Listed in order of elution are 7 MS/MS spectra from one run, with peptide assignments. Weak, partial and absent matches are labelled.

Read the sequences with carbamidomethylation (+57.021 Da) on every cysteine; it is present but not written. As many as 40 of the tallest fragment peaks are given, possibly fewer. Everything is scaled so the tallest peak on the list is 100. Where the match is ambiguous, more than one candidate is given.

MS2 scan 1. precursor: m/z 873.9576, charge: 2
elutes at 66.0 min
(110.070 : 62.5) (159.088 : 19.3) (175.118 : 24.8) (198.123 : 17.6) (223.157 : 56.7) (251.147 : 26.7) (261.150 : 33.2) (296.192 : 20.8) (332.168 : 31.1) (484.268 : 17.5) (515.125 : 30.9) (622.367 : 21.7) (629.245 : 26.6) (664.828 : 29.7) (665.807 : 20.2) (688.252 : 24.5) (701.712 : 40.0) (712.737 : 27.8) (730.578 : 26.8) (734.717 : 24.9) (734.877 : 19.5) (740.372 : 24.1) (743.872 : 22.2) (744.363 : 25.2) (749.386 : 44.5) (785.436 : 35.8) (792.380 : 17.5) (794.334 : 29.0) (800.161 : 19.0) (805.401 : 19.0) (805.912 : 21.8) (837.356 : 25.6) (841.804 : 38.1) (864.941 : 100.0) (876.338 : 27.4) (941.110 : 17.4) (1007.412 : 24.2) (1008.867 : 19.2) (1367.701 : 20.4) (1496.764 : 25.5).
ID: HIEGFGVHTFTFLNK
Estimated probability: 90%
Annotated peaks:
(110.070 : 62.5)[imm H] (159.088 : 19.3)[?] (175.118 : 24.8)[?] (198.123 : 17.6)[?] (223.157 : 56.7)[a2] (251.147 : 26.7)[b2] (261.150 : 33.2)[?] (296.192 : 20.8)[?] (332.168 : 31.1)[?] (484.268 : 17.5)[?] (515.125 : 30.9)[?] (622.367 : 21.7)[y5] (629.245 : 26.6)[?] (664.828 : 29.7)[?] (665.807 : 20.2)[?] (688.252 : 24.5)[?] (701.712 : 40.0)[?] (712.737 : 27.8)[?] (730.578 : 26.8)[?] (734.717 : 24.9)[?] (734.877 : 19.5)[b13-H2O++] (740.372 : 24.1)[b7] (743.872 : 22.2)[b13++] (744.363 : 25.2)[?] (749.386 : 44.5)[?] (785.436 : 35.8)[?] (792.380 : 17.5)[b14-NH3++] (794.334 : 29.0)[?] (800.161 : 19.0)[?] (805.401 : 19.0)[?] (805.912 : 21.8)[?] (837.356 : 25.6)[?] (841.804 : 38.1)[?] (864.941 : 100.0)[precursor-H2O++] (876.338 : 27.4)[?] (941.110 : 17.4)[?] (1007.412 : 24.2)[?] (1008.867 : 19.2)[?] (1367.701 : 20.4)[y12] (1496.764 : 25.5)[y13].

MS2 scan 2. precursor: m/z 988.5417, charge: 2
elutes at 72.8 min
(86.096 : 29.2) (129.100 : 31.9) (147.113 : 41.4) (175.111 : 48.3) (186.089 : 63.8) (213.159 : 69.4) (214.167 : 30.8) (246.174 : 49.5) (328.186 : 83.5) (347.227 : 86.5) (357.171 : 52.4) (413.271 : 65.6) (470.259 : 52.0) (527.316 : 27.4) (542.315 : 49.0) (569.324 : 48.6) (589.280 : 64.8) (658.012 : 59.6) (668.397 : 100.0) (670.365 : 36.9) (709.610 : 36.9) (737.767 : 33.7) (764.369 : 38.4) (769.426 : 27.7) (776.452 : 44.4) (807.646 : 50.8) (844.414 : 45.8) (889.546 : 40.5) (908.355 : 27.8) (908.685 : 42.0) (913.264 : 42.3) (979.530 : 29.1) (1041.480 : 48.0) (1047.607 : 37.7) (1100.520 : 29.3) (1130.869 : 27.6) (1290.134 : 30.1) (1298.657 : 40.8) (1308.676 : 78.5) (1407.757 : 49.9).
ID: LVDLQVTCGTLGLSTATVK
Estimated probability: 99%
Annotated peaks:
(86.096 : 29.2)[imm L/I] (129.100 : 31.9)[y1-H2O] (147.113 : 41.4)[y1] (175.111 : 48.3)[?] (186.089 : 63.8)[?] (213.159 : 69.4)[b2] (214.167 : 30.8)[?] (246.174 : 49.5)[?] (328.186 : 83.5)[b3] (347.227 : 86.5)[y3] (357.171 : 52.4)[?] (413.271 : 65.6)[?] (470.259 : 52.0)[?] (527.316 : 27.4)[?] (542.315 : 49.0)[?] (569.324 : 48.6)[b5] (589.280 : 64.8)[?] (658.012 : 59.6)[?] (668.397 : 100.0)[b6] (670.365 : 36.9)[?] (709.610 : 36.9)[?] (737.767 : 33.7)[?] (764.369 : 38.4)[?] (769.426 : 27.7)[?] (776.452 : 44.4)[y8] (807.646 : 50.8)[?] (844.414 : 45.8)[?] (889.546 : 40.5)[y9] (908.355 : 27.8)[?] (908.685 : 42.0)[?] (913.264 : 42.3)[?] (979.530 : 29.1)[precursor-H2O++] (1041.480 : 48.0)[?] (1047.607 : 37.7)[y11] (1100.520 : 29.3)[?] (1130.869 : 27.6)[?] (1290.134 : 30.1)[?] (1298.657 : 40.8)[?] (1308.676 : 78.5)[y13] (1407.757 : 49.9)[y14].

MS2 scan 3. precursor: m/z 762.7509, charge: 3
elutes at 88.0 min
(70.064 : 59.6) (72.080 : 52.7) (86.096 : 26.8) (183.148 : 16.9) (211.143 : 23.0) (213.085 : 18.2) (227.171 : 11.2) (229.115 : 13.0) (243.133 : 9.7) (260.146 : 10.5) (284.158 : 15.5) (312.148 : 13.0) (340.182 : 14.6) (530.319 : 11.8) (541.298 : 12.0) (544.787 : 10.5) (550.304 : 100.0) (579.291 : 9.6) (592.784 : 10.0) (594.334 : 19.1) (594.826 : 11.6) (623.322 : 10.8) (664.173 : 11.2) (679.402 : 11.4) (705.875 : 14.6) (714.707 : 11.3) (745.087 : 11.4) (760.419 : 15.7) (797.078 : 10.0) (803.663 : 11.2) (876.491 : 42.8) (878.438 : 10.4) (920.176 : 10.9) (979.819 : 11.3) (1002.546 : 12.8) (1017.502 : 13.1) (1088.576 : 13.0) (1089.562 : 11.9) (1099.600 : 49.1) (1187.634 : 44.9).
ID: DVGVHGLVVPDVPLEETEILR
Estimated probability: 90%
Annotated peaks:
(70.064 : 59.6)[imm P] (72.080 : 52.7)[imm V] (86.096 : 26.8)[imm L/I] (183.148 : 16.9)[internal PL-CO] (211.143 : 23.0)[internal PL] (213.085 : 18.2)[internal PD] (227.171 : 11.2)[?] (229.115 : 13.0)[?] (243.133 : 9.7)[internal LE] (260.146 : 10.5)[?] (284.158 : 15.5)[?] (312.148 : 13.0)[?] (340.182 : 14.6)[?] (530.319 : 11.8)[?] (541.298 : 12.0)[y9-H2O++] (544.787 : 10.5)[b11++] (550.304 : 100.0)[y9++] (579.291 : 9.6)[?] (592.784 : 10.0)[?] (594.334 : 19.1)[b12++] (594.826 : 11.6)[?] (623.322 : 10.8)[?] (664.173 : 11.2)[?] (679.402 : 11.4)[?] (705.875 : 14.6)[y12++] (714.707 : 11.3)[?] (745.087 : 11.4)[?] (760.419 : 15.7)[y6] (797.078 : 10.0)[?] (803.663 : 11.2)[?] (876.491 : 42.8)[b9] (878.438 : 10.4)[?] (920.176 : 10.9)[?] (979.819 : 11.3)[?] (1002.546 : 12.8)[y8] (1017.502 : 13.1)[?] (1088.576 : 13.0)[b11] (1089.562 : 11.9)[?] (1099.600 : 49.1)[y9] (1187.634 : 44.9)[b12].

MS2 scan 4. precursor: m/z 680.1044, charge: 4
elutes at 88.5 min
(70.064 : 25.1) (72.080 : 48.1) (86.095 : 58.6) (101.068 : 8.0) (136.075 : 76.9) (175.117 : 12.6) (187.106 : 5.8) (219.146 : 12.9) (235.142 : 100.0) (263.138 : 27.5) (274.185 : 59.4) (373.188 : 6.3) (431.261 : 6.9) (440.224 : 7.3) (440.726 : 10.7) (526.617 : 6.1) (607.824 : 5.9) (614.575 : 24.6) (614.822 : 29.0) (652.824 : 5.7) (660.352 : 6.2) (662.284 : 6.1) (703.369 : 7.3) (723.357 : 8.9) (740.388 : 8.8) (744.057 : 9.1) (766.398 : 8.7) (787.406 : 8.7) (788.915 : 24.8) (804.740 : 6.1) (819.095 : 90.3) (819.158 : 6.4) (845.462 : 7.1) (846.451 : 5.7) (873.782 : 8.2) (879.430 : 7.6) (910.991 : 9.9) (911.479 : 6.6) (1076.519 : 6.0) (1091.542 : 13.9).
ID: VYPEGTHIMIPWFERPVIYDVR
Estimated probability: 90%
Annotated peaks:
(70.064 : 25.1)[imm P] (72.080 : 48.1)[imm V] (86.095 : 58.6)[imm L/I] (101.068 : 8.0)[?] (136.075 : 76.9)[imm Y] (175.117 : 12.6)[y1] (187.106 : 5.8)[?] (219.146 : 12.9)[?] (235.142 : 100.0)[a2] (263.138 : 27.5)[b2] (274.185 : 59.4)[y2] (373.188 : 6.3)[?] (431.261 : 6.9)[?] (440.224 : 7.3)[b8-H2O++] (440.726 : 10.7)[?] (526.617 : 6.1)[?] (607.824 : 5.9)[?] (614.575 : 24.6)[?] (614.822 : 29.0)[?] (652.824 : 5.7)[?] (660.352 : 6.2)[?] (662.284 : 6.1)[?] (703.369 : 7.3)[?] (723.357 : 8.9)[?] (740.388 : 8.8)[y11++] (744.057 : 9.1)[?] (766.398 : 8.7)[?] (787.406 : 8.7)[?] (788.915 : 24.8)[y12++] (804.740 : 6.1)[?] (819.095 : 90.3)[y20+++] (819.158 : 6.4)[?] (845.462 : 7.1)[y13++] (846.451 : 5.7)[?] (873.782 : 8.2)[?] (879.430 : 7.6)[b8-H2O] (910.991 : 9.9)[y14++] (911.479 : 6.6)[?] (1076.519 : 6.0)[?] (1091.542 : 13.9)[?].

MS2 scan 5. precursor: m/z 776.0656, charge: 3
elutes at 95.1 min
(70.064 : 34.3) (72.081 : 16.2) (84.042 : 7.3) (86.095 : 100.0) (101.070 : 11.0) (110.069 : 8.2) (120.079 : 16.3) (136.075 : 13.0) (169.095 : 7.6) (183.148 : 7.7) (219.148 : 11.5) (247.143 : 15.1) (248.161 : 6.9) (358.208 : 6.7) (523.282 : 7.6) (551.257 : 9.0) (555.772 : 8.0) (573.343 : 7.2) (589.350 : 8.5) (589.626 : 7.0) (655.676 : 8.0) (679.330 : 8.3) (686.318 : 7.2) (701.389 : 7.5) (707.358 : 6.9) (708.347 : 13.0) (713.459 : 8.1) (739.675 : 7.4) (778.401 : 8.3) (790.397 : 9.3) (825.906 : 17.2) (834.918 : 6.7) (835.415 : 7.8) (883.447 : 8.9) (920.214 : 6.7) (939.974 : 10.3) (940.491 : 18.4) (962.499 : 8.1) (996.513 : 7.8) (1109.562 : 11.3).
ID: VFAGVVQLGSYQPAMPFMEVR
Estimated probability: 60%
Other possibilities: something else (40%)
Annotated peaks:
(70.064 : 34.3)[imm P] (72.081 : 16.2)[imm V] (84.042 : 7.3)[?] (86.095 : 100.0)[imm L/I] (101.070 : 11.0)[imm Q] (110.069 : 8.2)[?] (120.079 : 16.3)[imm F] (136.075 : 13.0)[imm Y] (169.095 : 7.6)[?] (183.148 : 7.7)[?] (219.148 : 11.5)[a2] (247.143 : 15.1)[b2] (248.161 : 6.9)[?] (358.208 : 6.7)[?] (523.282 : 7.6)[?] (551.257 : 9.0)[?] (555.772 : 8.0)[?] (573.343 : 7.2)[b6] (589.350 : 8.5)[?] (589.626 : 7.0)[?] (655.676 : 8.0)[?] (679.330 : 8.3)[?] (686.318 : 7.2)[?] (701.389 : 7.5)[b7] (707.358 : 6.9)[?] (708.347 : 13.0)[?] (713.459 : 8.1)[?] (739.675 : 7.4)[?] (778.401 : 8.3)[y6] (790.397 : 9.3)[?] (825.906 : 17.2)[?] (834.918 : 6.7)[?] (835.415 : 7.8)[?] (883.447 : 8.9)[?] (920.214 : 6.7)[?] (939.974 : 10.3)[?] (940.491 : 18.4)[?] (962.499 : 8.1)[?] (996.513 : 7.8)[?] (1109.562 : 11.3)[?].

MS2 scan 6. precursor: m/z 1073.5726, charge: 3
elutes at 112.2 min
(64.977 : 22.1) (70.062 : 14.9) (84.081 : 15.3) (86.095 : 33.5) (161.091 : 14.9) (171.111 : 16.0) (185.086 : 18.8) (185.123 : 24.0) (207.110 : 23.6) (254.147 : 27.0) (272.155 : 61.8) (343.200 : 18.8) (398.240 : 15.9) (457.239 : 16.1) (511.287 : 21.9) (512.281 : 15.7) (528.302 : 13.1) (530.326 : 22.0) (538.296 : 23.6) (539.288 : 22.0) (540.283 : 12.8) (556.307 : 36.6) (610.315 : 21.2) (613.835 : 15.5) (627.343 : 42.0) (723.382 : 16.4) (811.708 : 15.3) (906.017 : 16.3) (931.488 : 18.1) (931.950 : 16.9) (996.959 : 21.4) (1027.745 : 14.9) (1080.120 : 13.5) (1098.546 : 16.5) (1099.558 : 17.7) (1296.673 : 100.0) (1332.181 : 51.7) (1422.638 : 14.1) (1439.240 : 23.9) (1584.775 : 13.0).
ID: ASLANVAPWIMTVGAGTLDRDFPAYAVLGNK
Estimated probability: 60%
Other possibilities: something else (40%)
Annotated peaks:
(64.977 : 22.1)[?] (70.062 : 14.9)[?] (84.081 : 15.3)[imm K-NH3] (86.095 : 33.5)[imm L/I] (161.091 : 14.9)[?] (171.111 : 16.0)[internal VA] (185.086 : 18.8)[?] (185.123 : 24.0)[?] (207.110 : 23.6)[?] (254.147 : 27.0)[b3-H2O] (272.155 : 61.8)[b3] (343.200 : 18.8)[b4] (398.240 : 15.9)[internal LANV] (457.239 : 16.1)[b5] (511.287 : 21.9)[?] (512.281 : 15.7)[?] (528.302 : 13.1)[?] (530.326 : 22.0)[y5] (538.296 : 23.6)[b6-H2O] (539.288 : 22.0)[b6-NH3] (540.283 : 12.8)[?] (556.307 : 36.6)[b6] (610.315 : 21.2)[b7-NH3] (613.835 : 15.5)[?] (627.343 : 42.0)[b7] (723.382 : 16.4)[?] (811.708 : 15.3)[?] (906.017 : 16.3)[?] (931.488 : 18.1)[?] (931.950 : 16.9)[?] (996.959 : 21.4)[?] (1027.745 : 14.9)[?] (1080.120 : 13.5)[?] (1098.546 : 16.5)[y21++] (1099.558 : 17.7)[?] (1296.673 : 100.0)[y24++] (1332.181 : 51.7)[y25++] (1422.638 : 14.1)[?] (1439.240 : 23.9)[?] (1584.775 : 13.0)[?].

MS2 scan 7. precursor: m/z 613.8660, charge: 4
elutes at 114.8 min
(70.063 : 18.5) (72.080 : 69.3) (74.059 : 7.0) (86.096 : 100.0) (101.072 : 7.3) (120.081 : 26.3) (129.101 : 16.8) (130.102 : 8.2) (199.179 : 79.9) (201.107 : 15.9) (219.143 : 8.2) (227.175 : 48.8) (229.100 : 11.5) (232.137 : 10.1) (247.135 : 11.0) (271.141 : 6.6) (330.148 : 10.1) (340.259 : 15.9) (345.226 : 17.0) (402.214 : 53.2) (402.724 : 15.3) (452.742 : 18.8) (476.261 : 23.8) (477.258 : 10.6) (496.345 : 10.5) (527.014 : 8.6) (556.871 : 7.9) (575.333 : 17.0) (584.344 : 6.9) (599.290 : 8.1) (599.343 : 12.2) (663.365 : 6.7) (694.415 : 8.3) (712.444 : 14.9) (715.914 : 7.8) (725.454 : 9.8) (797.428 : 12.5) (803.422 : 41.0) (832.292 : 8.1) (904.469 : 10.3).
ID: LILLGVINKPLQFVTPMVMLGR
Estimated probability: 90%
Annotated peaks:
(70.063 : 18.5)[imm P] (72.080 : 69.3)[imm V] (74.059 : 7.0)[imm T] (86.096 : 100.0)[imm L/I] (101.072 : 7.3)[?] (120.081 : 26.3)[imm F] (129.101 : 16.8)[?] (130.102 : 8.2)[?] (199.179 : 79.9)[a2] (201.107 : 15.9)[?] (219.143 : 8.2)[?] (227.175 : 48.8)[b2] (229.100 : 11.5)[internal PM] (232.137 : 10.1)[y2] (247.135 : 11.0)[?] (271.141 : 6.6)[?] (330.148 : 10.1)[internal TPM] (340.259 : 15.9)[b3] (345.226 : 17.0)[y3] (402.214 : 53.2)[y7++] (402.724 : 15.3)[?] (452.742 : 18.8)[y8++] (476.261 : 23.8)[y4] (477.258 : 10.6)[?] (496.345 : 10.5)[?] (527.014 : 8.6)[?] (556.871 : 7.9)[?] (575.333 : 17.0)[y5] (584.344 : 6.9)[?] (599.290 : 8.1)[?] (599.343 : 12.2)[?] (663.365 : 6.7)[?] (694.415 : 8.3)[?] (712.444 : 14.9)[?] (715.914 : 7.8)[?] (725.454 : 9.8)[b13++] (797.428 : 12.5)[?] (803.422 : 41.0)[y7] (832.292 : 8.1)[?] (904.469 : 10.3)[y8].

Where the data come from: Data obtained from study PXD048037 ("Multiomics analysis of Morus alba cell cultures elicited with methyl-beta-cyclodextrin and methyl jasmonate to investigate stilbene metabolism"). Organism(s): Morus alba. Protein cleavage by trypsin. The instrument in this experiment was 6550 iFunnel Q-TOF LC/MS; ions were fragmented by CID.